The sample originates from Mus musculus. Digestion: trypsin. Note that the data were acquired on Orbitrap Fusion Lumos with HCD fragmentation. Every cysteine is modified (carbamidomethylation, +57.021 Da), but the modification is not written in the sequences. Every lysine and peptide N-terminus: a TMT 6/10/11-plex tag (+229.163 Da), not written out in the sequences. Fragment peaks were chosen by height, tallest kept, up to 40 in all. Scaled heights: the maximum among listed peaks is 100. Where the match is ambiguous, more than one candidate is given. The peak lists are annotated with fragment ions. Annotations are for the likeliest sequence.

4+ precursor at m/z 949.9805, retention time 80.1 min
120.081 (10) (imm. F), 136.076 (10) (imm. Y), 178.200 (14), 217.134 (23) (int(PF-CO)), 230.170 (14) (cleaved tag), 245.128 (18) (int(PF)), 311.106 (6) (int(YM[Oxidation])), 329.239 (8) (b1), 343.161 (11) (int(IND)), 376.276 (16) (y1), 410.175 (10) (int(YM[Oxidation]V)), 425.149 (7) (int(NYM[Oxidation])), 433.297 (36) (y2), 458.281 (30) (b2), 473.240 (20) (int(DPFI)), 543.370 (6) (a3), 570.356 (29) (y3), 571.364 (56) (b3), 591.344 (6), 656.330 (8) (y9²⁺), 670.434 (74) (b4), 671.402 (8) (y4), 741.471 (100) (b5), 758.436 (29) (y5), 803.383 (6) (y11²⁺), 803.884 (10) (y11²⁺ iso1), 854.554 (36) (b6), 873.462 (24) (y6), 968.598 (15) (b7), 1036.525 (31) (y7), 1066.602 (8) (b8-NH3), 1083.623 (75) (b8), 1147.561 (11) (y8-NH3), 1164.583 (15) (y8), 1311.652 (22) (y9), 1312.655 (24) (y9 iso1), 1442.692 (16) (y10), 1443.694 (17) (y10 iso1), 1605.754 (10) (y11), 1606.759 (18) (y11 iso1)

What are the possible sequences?
VEIVAINDPFIDLNYM[Oxidation]VYMFQYDSTHGK
Assignment confidence: 99%
Close rivals: none

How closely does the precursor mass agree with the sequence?
The error is -0.1 ppm, given a calculated m/z of 949.9806.